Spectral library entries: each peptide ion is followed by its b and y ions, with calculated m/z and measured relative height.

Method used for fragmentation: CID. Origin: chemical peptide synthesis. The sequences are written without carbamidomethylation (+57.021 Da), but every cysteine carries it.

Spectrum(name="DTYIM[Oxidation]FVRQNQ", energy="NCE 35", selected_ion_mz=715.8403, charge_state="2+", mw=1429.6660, ions={
    217.082: (22, "b2"),
    261.119: (432, "y2"),
    380.145: (878, "b3"),
    389.178: (762, "y3"),
    469.729: (85, "y7(2+)"),
    493.229: (1371, "b4"),
    521.755: (108, "b8(2+)"),
    526.271: (338, "y8(2+)"),
    545.279: (10000, "y4"),
    585.784: (568, "b9(2+)"),
    607.803: (1576, "y9(2+)"),
    640.265: (1326, "b5"),
    642.806: (6216, "b10(2+)"),
    644.347: (3184, "y5"),
    658.327: (759, "y10(2+)"),
    787.333: (1261, "b6"),
    791.416: (1827, "y6"),
    886.401: (9302, "b7"),
    938.451: (2622, "y7"),
    1042.503: (4163, "b8"),
    1051.535: (612, "y8"),
    1170.561: (2053, "b9"),
    1214.599: (76, "y9"),
    1284.604: (2229, "b10")
})

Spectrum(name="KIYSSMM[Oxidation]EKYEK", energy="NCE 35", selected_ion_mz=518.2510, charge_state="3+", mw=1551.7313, ions={
    147.113: (46, "y1"),
    203.128: (9, "b3(2+)"),
    220.113: (15, "y3(2+)"),
    242.186: (135, "b2"),
    276.155: (137, "y2"),
    284.160: (141, "y4(2+)"),
    290.160: (17, "b5(2+)"),
    348.682: (62, "y5(2+)"),
    405.250: (261, "b3"),
    422.199: (343, "y6(2+)"),
    429.198: (58, "b7(2+)"),
    439.219: (387, "y3"),
    487.720: (439, "y7(2+)"),
    492.282: (205, "b4"),
    493.720: (74, "b8(2+)"),
    531.236: (314, "y8(2+)"),
    557.767: (49, "b9(2+)"),
    567.314: (264, "y4"),
    574.752: (1289, "y9(2+)"),
    579.314: (203, "b5"),
    639.299: (296, "b10(2+)"),
    656.283: (9712, "y10(2+)"),
    696.356: (436, "y5"),
    703.820: (1672, "b11(2+)"),
    710.354: (368, "b6"),
    712.825: (10000, "y11(2+)"),
    843.392: (228, "y6"),
    857.390: (86, "b7"),
    974.432: (73, "y7"),
    986.432: (149, "b8"),
    1061.464: (74, "y8"),
    1114.527: (32, "b9"),
    1148.496: (138, "y9"),
    1277.590: (9, "b10"),
    1311.560: (16, "y10")
})

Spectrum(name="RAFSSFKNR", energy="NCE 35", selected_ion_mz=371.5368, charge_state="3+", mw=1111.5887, ions={
    114.576: (5, "b2(2+)"),
    145.085: (6, "y2(2+)"),
    188.111: (10, "b3(2+)"),
    228.146: (387, "b2"),
    231.627: (76, "b4(2+)"),
    275.143: (12, "b5(2+)"),
    282.666: (36, "y4(2+)"),
    289.162: (2981, "y2"),
    326.182: (767, "y5(2+)"),
    348.677: (145, "b6(2+)"),
    375.214: (754, "b3"),
    412.724: (58, "b7(2+)"),
    417.257: (10000, "y3"),
    443.233: (210, "y7(2+)"),
    462.246: (914, "b4"),
    469.746: (241, "b8(2+)"),
    478.751: (726, "y8(2+)"),
    549.278: (2162, "b5"),
    564.325: (1013, "y4"),
    651.357: (297, "y5"),
    696.346: (856, "b6"),
    738.389: (105, "y6"),
    824.441: (52, "b7"),
    885.458: (28, "y7"),
    938.484: (1, "b8"),
    956.495: (7, "y8")
})

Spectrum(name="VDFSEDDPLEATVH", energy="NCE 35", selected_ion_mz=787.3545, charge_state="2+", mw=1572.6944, ions={
    255.145: (293, "y2"),
    356.193: (1593, "y3"),
    362.171: (760, "b3"),
    383.708: (92, "y7(2+)"),
    427.230: (3181, "y4"),
    441.222: (66, "y8(2+)"),
    449.203: (556, "b4"),
    498.735: (15, "y9(2+)"),
    556.273: (1772, "y5"),
    563.257: (236, "y10(2+)"),
    578.246: (1476, "b5"),
    606.773: (600, "y11(2+)"),
    669.357: (500, "y6"),
    680.307: (9976, "y12(2+)"),
    693.273: (2168, "b6"),
    737.820: (590, "y13(2+)"),
    766.409: (10000, "y7"),
    808.300: (2869, "b7"),
    881.436: (5093, "y8"),
    905.352: (132, "b8"),
    996.463: (8589, "y9"),
    1018.436: (1298, "b9"),
    1125.506: (3716, "y10"),
    1147.479: (2676, "b10"),
    1212.538: (4395, "y11"),
    1218.516: (1759, "b11"),
    1319.564: (321, "b12"),
    1359.606: (635, "y12"),
    1418.632: (475, "b13"),
    1474.633: (143, "y13")
})

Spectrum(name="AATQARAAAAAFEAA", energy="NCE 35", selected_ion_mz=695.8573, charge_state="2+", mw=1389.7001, ions={
    244.129: (17, "b3"),
    290.135: (378, "y3"),
    371.204: (64, "b8(2+)"),
    372.188: (53, "b4"),
    406.722: (143, "b9(2+)"),
    437.203: (1842, "y4"),
    442.241: (479, "b10(2+)"),
    443.225: (93, "b5"),
    477.759: (1323, "b11(2+)"),
    508.240: (1240, "y5"),
    510.267: (117, "y11(2+)"),
    551.294: (1868, "b12(2+)"),
    574.296: (71, "y12(2+)"),
    579.277: (1141, "y6"),
    599.326: (638, "b6"),
    615.815: (9224, "b13(2+)"),
    624.820: (345, "y13(2+)"),
    650.314: (1321, "y7"),
    651.333: (10000, "b14(2+)"),
    660.339: (116, "y14(2+)"),
    670.363: (539, "b7"),
    721.352: (199, "y8"),
    741.400: (2115, "b8"),
    792.389: (157, "y9"),
    812.437: (2729, "b9"),
    883.474: (4404, "b10"),
    948.490: (163, "y10"),
    954.512: (6118, "b11"),
    1019.527: (128, "y11"),
    1101.580: (1665, "b12"),
    1147.585: (33, "y12"),
    1230.623: (238, "b13"),
    1248.633: (10, "y13")
})

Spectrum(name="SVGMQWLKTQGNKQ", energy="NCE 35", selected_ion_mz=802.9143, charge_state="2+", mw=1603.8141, ions={
    244.129: (642, "b3"),
    275.171: (477, "y2"),
    375.170: (568, "b4"),
    389.214: (353, "y3"),
    402.222: (128, "y7(2+)"),
    446.236: (1287, "y4"),
    503.228: (1137, "b5"),
    516.271: (109, "b9(2+)"),
    551.804: (437, "y9(2+)"),
    574.294: (431, "y5"),
    580.300: (83, "b10(2+)"),
    615.833: (1927, "y10(2+)"),
    665.832: (787, "b12(2+)"),
    675.342: (4878, "y6"),
    681.353: (1399, "y11(2+)"),
    689.308: (1648, "b6"),
    709.864: (10000, "y12(2+)"),
    729.880: (3450, "b13(2+)"),
    759.398: (822, "y13(2+)"),
    803.437: (38, "y7"),
    916.521: (4646, "y8"),
    930.487: (800, "b8"),
    1031.534: (2073, "b9"),
    1102.600: (5674, "y9"),
    1159.593: (2568, "b10"),
    1216.614: (956, "b11"),
    1230.659: (1367, "y10"),
    1330.657: (2391, "b12"),
    1361.699: (144, "y11"),
    1418.721: (656, "y12"),
    1458.752: (1193, "b13")
})